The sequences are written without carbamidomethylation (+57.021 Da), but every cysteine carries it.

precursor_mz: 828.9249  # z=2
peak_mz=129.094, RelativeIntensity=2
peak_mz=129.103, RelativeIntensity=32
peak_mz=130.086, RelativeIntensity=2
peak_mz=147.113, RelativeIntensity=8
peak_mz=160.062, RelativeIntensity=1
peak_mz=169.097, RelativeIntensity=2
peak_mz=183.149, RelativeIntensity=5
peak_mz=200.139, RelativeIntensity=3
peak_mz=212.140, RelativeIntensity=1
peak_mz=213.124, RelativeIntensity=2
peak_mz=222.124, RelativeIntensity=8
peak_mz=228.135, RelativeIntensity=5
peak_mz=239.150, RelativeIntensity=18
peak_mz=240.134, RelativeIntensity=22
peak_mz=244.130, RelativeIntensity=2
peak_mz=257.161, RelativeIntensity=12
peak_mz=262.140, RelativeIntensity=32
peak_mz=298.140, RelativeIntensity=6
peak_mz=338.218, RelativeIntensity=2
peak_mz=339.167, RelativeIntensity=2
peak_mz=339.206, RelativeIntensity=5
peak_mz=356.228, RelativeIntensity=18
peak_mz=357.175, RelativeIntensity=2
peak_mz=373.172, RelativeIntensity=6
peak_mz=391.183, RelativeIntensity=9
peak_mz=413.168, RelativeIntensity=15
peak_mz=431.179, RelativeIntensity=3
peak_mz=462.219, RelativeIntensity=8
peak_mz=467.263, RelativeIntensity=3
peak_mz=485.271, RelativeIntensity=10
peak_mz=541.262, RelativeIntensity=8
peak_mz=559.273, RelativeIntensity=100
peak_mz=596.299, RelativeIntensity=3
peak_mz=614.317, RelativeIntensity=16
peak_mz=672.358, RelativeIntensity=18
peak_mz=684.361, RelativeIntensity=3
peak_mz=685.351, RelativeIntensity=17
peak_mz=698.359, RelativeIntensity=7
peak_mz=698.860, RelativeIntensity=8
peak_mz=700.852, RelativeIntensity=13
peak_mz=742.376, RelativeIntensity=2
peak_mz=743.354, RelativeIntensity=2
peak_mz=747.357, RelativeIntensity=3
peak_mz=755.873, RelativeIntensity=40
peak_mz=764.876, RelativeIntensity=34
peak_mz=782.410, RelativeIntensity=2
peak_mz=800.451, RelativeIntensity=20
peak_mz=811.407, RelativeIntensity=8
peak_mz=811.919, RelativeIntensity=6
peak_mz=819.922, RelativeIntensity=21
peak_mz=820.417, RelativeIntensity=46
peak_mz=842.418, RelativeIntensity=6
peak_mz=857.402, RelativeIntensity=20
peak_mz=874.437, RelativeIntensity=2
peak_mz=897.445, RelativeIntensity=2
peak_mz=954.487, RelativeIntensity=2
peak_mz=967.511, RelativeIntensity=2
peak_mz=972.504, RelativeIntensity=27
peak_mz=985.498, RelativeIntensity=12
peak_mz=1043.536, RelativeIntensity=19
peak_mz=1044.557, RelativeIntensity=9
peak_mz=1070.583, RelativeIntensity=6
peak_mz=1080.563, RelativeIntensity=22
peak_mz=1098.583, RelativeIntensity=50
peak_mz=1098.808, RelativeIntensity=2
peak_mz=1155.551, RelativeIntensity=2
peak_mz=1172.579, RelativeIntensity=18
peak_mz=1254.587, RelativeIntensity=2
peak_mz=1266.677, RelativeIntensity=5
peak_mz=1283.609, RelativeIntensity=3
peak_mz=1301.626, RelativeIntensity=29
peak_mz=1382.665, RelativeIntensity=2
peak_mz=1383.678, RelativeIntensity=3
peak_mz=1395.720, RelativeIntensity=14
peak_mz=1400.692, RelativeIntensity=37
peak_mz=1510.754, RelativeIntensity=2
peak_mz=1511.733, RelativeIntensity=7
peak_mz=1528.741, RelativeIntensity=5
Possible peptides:
  KQVEEAGDKLPAEDK - 0.99
Chemical formula: C70H117N19O27 | Calculated monoisotopic mass: 1655.8366 Da | Error: -0.8 ppm | Matched intensity: 94% | Species: Photorhabdus laumondii
Ion assignments: 129.103 = y1-H2O+; 130.086 = y1-NH3+; 147.113 = y1+; 169.097 = internal PA; 200.139 = internal QV-CO; 228.135 = internal QV; 239.150 = b2-H2O+; 240.134 = b2-NH3+; 244.130 = y2-H2O+; 257.161 = b2+; 262.140 = y2+; 298.140 = internal PAE; 338.218 = b3-H2O+; 339.167 = internal QVE-H2O; 339.206 = b3-NH3+; 356.228 = b3+; 357.175 = internal QVE; 373.172 = y3-H2O+; 391.183 = y3+; 413.168 = internal PAED; 462.219 = y4+; 467.263 = b4-H2O+; 485.271 = b4+; 541.262 = y5-H2O+; 559.273 = y5+; 596.299 = b5-H2O+; 614.317 = b5+; 672.358 = y6+; 685.351 = b6+; 698.359 = b13++; 698.860 = b13++ M+1; 700.852 = y13++; 742.376 = b7+; 747.357 = b14-NH3++; 755.873 = b14++; 764.876 = y14++; 800.451 = y7+; 819.922 = prec-H2O++; 820.417 = prec-NH3++; 857.402 = b8+; 954.487 = y9-H2O+; 972.504 = y9+; 985.498 = b9+; 1043.536 = y10+; 1044.557 = y10+ M+1; 1070.583 = a10+; 1080.563 = b10-H2O+; 1098.583 = b10+; 1155.551 = y11-NH3+; 1172.579 = y11+; 1266.677 = b12+; 1283.609 = y12-H2O+; 1301.626 = y12+; 1382.665 = y13-H2O+; 1383.678 = y13-NH3+; 1395.720 = b13+; 1400.692 = y13+; 1510.754 = b14+; 1511.733 = y14-NH3+; 1528.741 = y14+

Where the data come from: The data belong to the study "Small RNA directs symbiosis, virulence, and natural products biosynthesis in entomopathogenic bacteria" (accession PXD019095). Species: Photorhabdus laumondii. The proteins had been digested by trypsin. The peptides were measured on Q Exactive.